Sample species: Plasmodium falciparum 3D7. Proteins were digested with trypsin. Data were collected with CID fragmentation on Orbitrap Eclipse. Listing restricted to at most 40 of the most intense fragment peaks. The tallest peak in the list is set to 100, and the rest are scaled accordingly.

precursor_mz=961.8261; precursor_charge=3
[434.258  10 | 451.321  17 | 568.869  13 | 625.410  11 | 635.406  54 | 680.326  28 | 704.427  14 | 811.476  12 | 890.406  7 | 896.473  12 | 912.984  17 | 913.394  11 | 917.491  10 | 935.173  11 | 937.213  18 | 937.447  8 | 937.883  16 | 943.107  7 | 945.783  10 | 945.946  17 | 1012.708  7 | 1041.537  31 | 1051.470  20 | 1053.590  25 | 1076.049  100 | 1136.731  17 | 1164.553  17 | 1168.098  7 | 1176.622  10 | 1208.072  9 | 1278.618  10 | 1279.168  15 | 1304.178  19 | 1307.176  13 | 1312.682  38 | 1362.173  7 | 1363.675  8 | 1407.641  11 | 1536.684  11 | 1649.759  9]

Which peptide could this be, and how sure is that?
(tmtpro)-EMDNEQINEEIK(tmtpro)S(ph)PSK(tmtpro)
Probability: 0.99
Runners-up: none close

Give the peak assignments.
451.321 -> y1, 635.406 -> y3, 434.258 -> b1, 680.326 -> b3, 1051.470 -> b6, 1164.553 -> b7, 1407.641 -> b9, 1536.684 -> b10, 1649.759 -> b11, 1041.537 -> b12++, 704.427 -> y4-H3PO4, 1136.731 -> y5-H3PO4, 568.869 -> y5-H3PO4++, 625.410 -> y6-H3PO4++, 811.476 -> y9-H3PO4++, 1053.590 -> y13-H3PO4++, 1176.622 -> y15-H3PO4++, 1076.049 -> b13-H3PO4++, 1168.098 -> b15-H3PO4++, 1208.072 -> b15-H2O++

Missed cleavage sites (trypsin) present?
Missed after K12; count 1.

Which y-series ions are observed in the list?
y1 and y3.

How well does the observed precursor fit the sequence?
Calculated m/z: 961.8258; error: +0.4 ppm.